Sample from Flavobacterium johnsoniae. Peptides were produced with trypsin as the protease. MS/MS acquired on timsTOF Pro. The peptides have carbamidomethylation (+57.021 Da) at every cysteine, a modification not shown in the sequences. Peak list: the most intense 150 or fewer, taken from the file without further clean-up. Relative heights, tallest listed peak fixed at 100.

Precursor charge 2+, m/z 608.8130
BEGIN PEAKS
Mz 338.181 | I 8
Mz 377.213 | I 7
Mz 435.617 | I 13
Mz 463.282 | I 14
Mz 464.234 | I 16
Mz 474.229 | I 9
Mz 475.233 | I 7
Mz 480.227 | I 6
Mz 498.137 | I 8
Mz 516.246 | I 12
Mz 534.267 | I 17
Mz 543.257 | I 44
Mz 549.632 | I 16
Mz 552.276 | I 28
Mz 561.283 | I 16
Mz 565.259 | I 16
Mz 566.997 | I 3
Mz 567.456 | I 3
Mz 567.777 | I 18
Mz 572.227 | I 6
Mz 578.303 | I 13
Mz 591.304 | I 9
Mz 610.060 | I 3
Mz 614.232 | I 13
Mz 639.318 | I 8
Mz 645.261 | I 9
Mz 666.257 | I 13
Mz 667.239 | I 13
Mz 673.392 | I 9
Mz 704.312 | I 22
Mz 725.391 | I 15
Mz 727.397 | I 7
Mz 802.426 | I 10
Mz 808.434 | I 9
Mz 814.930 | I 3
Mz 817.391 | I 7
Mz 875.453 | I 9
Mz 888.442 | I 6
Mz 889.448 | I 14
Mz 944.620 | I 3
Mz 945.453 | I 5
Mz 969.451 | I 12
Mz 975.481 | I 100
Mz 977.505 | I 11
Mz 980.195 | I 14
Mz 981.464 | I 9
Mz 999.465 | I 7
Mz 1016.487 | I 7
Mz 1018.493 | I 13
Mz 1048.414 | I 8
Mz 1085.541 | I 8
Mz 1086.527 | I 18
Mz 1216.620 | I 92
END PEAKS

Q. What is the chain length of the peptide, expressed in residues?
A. Length: 10 residues.

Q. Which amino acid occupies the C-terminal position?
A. That is lysine (K).

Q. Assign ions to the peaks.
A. 463.282 = y4 | 474.229 = b4-H2O | 543.257 = y9-H2O++ | 552.276 = y9++ | 561.283 = y5-NH3 | 578.303 = y5 | 639.318 = b5 | 725.391 = y6 | 888.442 = y7 | 975.481 = y8 | 1085.541 = y9-H2O | 1086.527 = y9-NH3 | 1216.620 = precursor

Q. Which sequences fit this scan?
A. IQSYFDSTKK (0.99)

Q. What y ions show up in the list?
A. y4, y5, y6, y7, y8 and y9.

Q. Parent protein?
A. DNA segregation ATPase FtsK/SpoIIIE, S-DNA-T family (SAMN05444388_106152, A0A1M5Q2U8), residues 193 to 202; number of other genes with the same peptide: 1.